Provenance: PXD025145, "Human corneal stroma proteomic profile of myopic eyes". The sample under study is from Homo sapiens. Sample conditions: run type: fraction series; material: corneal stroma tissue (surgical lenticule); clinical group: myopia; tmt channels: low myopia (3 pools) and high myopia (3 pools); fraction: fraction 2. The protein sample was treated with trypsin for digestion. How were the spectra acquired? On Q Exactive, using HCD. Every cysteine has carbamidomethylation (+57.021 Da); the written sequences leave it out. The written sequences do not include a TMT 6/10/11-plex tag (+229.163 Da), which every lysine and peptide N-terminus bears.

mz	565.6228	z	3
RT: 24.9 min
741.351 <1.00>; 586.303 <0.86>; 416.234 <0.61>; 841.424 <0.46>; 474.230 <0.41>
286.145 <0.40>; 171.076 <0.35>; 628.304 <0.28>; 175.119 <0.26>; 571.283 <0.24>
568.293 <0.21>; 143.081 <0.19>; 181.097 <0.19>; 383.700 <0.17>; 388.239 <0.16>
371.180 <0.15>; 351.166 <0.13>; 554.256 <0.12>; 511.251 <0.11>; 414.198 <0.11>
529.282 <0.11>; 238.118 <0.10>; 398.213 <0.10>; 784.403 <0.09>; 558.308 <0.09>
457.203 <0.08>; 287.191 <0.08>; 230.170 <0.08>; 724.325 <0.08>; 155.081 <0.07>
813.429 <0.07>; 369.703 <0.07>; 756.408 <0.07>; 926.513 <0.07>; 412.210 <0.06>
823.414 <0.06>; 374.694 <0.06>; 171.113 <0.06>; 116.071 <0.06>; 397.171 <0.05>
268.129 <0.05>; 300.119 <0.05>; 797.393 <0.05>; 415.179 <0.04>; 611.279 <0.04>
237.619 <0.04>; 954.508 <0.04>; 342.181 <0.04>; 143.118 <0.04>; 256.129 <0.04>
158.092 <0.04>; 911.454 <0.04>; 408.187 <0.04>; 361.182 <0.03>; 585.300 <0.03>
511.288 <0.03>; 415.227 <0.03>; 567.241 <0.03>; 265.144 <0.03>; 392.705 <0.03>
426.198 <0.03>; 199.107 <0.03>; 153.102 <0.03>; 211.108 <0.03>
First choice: GEP[Oxidation]GPTGLP[Oxidation]GPP[Oxidation]GER, probability 0.90
Modifications: oxidation on P3, oxidation on P9 and oxidation on P12; Calculated mass: 1693.8474 Da; Precursor error: -0.5 ppm; Explained intensity: 86%; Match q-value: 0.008; Organism: Homo sapiens; Residues whose order the peaks leave open: P5-T6, G13-E14
Peak labels: 175.119 y1; 361.182 y3; 181.097 y3++; 474.230 y4; 237.619 y4++; 571.283 y5; 286.145 y5++; 628.304 y6; 741.351 y7; 371.180 y7++; 911.454 y9; 287.191 b1; 416.234 b2; 529.282 b3; 586.303 b4; 784.403 b6; 841.424 b7; 954.508 b8; 158.092 y1-NH3; 457.203 y4-NH3; 554.256 y5-NH3; 611.279 y6-NH3; 724.325 y7-NH3; 568.293 b4-H2O; 823.414 b7-H2O; 388.239 a2; 558.308 a4; 756.408 a6; 813.429 a7; 926.513 a8; 143.081 int(P[Oxidation]G-CO); 143.118 int(GL-CO); 155.081 int(GP); 171.076 int(P[Oxidation]G); 171.113 int(GL); 199.107 int(PT); 211.108 int(PP[Oxidation]); 238.118 int(GPT-H2O); 256.129 int(GPT); 268.129 int(P[Oxidation]GP); 300.119 int(EP[Oxidation]G); 397.171 int(EP[Oxidation]GP); 426.198 int(P[Oxidation]GPTG); 567.241 int(P[Oxidation]GPP[Oxidation]GE); 230.170 whole tag